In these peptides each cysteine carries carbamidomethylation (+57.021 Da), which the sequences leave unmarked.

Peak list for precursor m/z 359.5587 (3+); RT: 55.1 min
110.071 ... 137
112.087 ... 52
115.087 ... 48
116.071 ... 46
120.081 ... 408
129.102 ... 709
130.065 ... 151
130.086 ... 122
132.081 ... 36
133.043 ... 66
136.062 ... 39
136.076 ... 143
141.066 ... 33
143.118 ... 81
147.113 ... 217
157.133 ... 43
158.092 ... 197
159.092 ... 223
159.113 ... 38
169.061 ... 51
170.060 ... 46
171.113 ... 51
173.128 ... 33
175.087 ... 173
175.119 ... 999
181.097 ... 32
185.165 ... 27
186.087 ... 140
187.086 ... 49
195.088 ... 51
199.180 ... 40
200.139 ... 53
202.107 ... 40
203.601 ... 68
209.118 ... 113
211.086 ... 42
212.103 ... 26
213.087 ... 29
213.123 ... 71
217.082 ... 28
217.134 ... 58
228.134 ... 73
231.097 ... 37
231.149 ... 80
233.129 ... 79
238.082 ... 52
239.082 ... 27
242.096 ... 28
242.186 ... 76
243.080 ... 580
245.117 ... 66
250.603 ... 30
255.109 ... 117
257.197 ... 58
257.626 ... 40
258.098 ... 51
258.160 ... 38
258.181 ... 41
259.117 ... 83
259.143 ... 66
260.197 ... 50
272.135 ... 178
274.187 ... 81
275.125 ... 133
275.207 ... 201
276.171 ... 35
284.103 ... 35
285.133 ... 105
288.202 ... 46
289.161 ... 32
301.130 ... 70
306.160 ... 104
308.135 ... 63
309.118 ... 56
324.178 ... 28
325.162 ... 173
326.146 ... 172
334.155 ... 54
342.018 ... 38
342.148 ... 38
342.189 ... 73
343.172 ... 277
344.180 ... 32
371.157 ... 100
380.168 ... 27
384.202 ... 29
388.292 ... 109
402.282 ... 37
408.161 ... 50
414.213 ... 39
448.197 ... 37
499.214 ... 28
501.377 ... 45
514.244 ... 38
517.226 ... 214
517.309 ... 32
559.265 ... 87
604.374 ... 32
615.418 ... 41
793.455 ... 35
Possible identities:
1) KFWNLIKK: 0.99
Modified residues: none
Formula: C54H85N13O10
Share of listed intensity explained: 25%
Cleavages seen: 6 of 7
Organism: Mus musculus
Matched peaks: 120.081 = F immonium, 129.102 = y1-H2O, 130.086 = y1-NH3, 147.113 = y1, 159.092 = W immonium, 257.197 = y2-H2O, 258.160 = b2-H2O, 258.181 = y2-NH3, 259.143 = b2-NH3, 275.207 = y2, 276.171 = b2, 388.292 = y3, 501.377 = y4, 559.265 = b4-NH3, 615.418 = y5

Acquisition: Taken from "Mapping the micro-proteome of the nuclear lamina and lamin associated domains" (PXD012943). Biological source: Mus musculus. Peptides were generated by digestion with trypsin. The instrument in this experiment was LTQ Orbitrap; ions were fragmented by HCD.